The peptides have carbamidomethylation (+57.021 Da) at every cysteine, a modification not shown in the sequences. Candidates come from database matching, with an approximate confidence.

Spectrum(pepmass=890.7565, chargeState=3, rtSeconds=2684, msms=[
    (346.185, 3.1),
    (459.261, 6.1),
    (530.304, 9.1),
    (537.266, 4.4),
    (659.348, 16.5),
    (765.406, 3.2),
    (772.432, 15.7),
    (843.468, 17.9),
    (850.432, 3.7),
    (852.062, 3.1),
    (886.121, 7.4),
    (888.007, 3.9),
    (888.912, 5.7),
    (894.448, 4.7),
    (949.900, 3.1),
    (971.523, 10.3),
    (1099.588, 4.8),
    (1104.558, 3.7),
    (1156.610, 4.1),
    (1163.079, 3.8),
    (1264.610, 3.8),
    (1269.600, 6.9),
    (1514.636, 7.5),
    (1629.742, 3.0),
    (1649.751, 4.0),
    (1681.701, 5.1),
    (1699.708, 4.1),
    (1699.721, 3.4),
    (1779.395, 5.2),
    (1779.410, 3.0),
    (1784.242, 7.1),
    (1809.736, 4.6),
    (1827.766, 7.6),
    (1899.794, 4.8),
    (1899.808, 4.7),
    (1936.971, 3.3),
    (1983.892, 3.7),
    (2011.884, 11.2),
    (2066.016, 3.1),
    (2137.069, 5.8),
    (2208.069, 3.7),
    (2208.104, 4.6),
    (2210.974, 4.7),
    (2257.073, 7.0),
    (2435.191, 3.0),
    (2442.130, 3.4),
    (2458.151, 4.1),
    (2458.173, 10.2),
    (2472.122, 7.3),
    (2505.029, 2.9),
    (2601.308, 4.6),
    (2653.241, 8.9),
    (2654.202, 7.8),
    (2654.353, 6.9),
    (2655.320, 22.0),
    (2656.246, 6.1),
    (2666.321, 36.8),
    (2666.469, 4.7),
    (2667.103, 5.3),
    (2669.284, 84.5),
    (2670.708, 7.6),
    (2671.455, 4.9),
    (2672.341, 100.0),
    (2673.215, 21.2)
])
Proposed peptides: {"SRGFGFIEM(ox)NDDEGQQAIEALNGR": "high"}
Modifications: oxidation on M9
Calculated monoisotopic mass: 2669.2140 Da
Error: +12.6 ppm
Share of listed intensity explained: 24%
Bonds covered: 12 of 23
Species: Chryseobacterium nematophagum
Neutral mass: 2669.248 Da
Peak assignments:
346.19  y3
459.26  y4
530.30  y5
659.35  y6
765.41  b7
772.43  y7
843.47  y8
894.45  b8
949.90  b17²⁺
971.52  y9
1099.59  y10
1156.61  y11
1514.64  b13
1629.74  y15
1681.70  b15-H2O
1699.71  b15
1809.74  b16-H2O
1827.77  b16
1983.89  a18
2011.88  b18

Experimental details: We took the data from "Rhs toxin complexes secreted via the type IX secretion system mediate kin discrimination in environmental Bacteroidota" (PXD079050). Organism of origin: Chryseobacterium nematophagum. The sample: material: culture supernatant (secreted proteins); time: overnight culture; extract: TCA precipitation. For digestion, trypsin was used. Instrument of acquisition: timsTOF HT.